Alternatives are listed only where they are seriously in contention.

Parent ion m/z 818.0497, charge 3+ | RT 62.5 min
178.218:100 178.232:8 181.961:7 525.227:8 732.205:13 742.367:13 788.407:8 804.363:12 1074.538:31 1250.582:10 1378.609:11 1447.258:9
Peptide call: SGKDGVMEMNSIEPAK(+114.04)ETTTNV
Probability: 60%
Peaks accounted for: 525.227 (b10^2) | 804.363 (b8) | 1074.538 (y9) | 1378.609 (b13)

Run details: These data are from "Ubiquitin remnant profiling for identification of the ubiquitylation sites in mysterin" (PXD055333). Biological source: Homo sapiens. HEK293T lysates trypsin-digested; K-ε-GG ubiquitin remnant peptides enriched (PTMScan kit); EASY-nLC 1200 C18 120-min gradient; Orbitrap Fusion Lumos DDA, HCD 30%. Recorded for this sample: strain: HEK293T; material: cells; genotype: mysterin RING finger mutant (H4014N) overexpression; extract: K-ε-GG ubiquitin remnant peptide enrichment. enzyme=trypsin. Acquisition: HCD on Orbitrap Fusion Lumos.